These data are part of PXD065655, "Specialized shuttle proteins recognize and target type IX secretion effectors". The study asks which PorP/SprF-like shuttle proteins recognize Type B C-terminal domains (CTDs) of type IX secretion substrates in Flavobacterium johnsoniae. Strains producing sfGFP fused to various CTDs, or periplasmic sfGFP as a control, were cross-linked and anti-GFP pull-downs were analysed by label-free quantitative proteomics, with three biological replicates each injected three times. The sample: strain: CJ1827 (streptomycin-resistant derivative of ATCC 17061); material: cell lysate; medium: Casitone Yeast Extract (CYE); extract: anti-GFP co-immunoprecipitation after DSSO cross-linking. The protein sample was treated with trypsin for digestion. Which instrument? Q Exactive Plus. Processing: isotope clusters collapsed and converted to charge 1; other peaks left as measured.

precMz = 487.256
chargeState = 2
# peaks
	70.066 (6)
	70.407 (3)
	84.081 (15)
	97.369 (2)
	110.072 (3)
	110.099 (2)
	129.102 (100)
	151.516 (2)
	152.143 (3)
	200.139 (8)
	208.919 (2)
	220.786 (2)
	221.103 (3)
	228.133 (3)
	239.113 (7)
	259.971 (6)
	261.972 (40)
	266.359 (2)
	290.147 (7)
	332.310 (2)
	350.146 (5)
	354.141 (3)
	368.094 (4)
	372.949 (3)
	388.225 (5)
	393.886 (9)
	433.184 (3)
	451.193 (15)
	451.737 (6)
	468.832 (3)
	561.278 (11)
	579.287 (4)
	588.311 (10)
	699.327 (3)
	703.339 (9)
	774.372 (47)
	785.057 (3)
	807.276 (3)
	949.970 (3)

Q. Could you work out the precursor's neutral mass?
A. Neutral mass: 972.497 Da; formula: (m/z − 1.00728) × 2.

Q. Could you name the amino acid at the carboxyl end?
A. That is arginine (R).

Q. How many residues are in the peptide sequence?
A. 10 residues long.

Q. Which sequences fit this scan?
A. AKADAEAAAR
ID confidence: almost certain
Runners-up: none found

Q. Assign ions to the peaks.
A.
388.225 → y4
588.311 → y6 +AE
703.339 → y7 +D
774.372 → y8 +A
451.737 → y9++ +K
200.139 → b2 +AK
84.081 → imm K-NH3

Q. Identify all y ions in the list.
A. y4, y6, y7, y8 and y9.